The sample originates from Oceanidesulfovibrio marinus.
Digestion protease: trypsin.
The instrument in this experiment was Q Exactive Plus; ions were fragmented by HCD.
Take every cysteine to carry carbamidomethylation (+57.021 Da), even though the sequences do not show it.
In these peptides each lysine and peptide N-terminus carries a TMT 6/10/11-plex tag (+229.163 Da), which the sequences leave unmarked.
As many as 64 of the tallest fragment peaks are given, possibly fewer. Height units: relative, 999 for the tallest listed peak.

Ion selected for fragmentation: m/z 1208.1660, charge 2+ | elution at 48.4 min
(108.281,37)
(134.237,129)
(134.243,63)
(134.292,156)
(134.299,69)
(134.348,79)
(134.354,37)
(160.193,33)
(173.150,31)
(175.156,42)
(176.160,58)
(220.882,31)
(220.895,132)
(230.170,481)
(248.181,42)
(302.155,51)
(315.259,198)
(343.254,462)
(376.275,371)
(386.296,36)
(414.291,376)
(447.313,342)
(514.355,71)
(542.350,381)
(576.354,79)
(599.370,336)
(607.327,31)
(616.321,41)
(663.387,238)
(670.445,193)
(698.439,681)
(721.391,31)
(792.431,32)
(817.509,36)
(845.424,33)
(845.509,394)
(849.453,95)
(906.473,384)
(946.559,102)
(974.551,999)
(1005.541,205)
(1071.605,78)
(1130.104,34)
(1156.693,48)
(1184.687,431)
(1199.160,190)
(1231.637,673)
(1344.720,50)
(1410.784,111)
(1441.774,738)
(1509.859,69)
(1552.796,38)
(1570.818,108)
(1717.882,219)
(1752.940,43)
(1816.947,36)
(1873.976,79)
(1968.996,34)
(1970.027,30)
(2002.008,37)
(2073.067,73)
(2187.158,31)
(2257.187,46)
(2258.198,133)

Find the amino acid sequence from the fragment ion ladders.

The precursor at m/z 1208.1660, charge 2+, has a neutral mass of 2414.317 Da.

y series, reading in from the C-terminus, initial value water plus a proton (19.018):
y1 376.275: +357.257 = K(+229.16)
y2 447.313: +71.038 = A
y3 576.354: +129.041 = E
y4 663.387: +87.033 = S
y5 792.431: +129.044 = E
y6 849.453: +57.022 = G
y7 906.473: +57.020 = G
y8 1005.541: +99.068 = V
y10 1231.637: +226.096 = tentatively E + P, order unknown
y11 1344.720: +113.083 = L/I
y12 1441.774: +97.054 = P
y13 1570.818: +129.044 = E
y14 1717.882: +147.064 = F
y15 1816.947: +99.065 = V
y16 1873.976: +57.029 = G
y18 2073.067: +199.091 = tentatively A + Q, order unknown
Intact peptide (MH+) less the final y ion: 342.26 = L/I with the terminal +229.16

From a start of one proton (1.007), the b ions read from the N-terminal end:
b1 343.254: +342.247 = L/I with the terminal +229.16
b2 414.291: +71.037 = A
b3 542.350: +128.059 = Q
b4 599.370: +57.020 = G
b5 698.439: +99.069 = V
b6 845.509: +147.070 = F
b7 974.551: +129.042 = E
b8 1071.605: +97.054 = P
b9 1184.687: +113.082 = L/I
b11 1410.784: +226.097 = tentatively E + P, order unknown
b12 1509.859: +99.075 = V
b? 1752.940: +243.081 = tentatively D + Q, or E + N, or G + W, order unknown
b? 1968.996: +216.056 = tentatively D + T, or E + S, order unknown
Final b -> MH+ less water: 428.32 = a stretch of undetermined residues

That gives LAQGVFEPL{226.097}VGGESEAK; these steps do not settle the rest. L is written for L/I.

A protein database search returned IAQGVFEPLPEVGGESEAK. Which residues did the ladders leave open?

226.097 = PE (calculated 226.095)
The whole peptide comes to 2414.310 Da, against 2414.317 measured.

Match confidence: firm, 99%
Fragment annotation: [(974.551, "b7"), (1441.774, "y12"), (698.439, "b5"), (1231.637, "y10"), (230.170, "intact tag"), (343.254, "b1"), (1184.687, "b9"), (845.509, "b6"), (906.473, "y7"), (542.350, "b3"), (414.291, "b2"), (376.275, "y1"), (447.313, "y2"), (599.370, "b4"), (663.387, "y4"), (1717.882, "y14"), (1005.541, "y8"), (315.259, "a1"), (670.445, "a5"), (1199.160, "precursor-18^2"), (1410.784, "b11"), (1570.818, "y13"), (946.559, "a7"), (849.453, "y6"), (1873.976, "y16"), (576.354, "y3"), (1071.605, "b8"), (2073.067, "y18"), (514.355, "a3"), (1509.859, "b12"), (1344.720, "y11"), (1156.693, "a9"), (1752.940, "b15"), (616.321, "y10^2"), (1552.796, "y13-18"), (386.296, "a2"), (817.509, "a6"), (1816.947, "y15"), (1968.996, "b17"), (792.431, "y5"), (721.391, "y12^2")]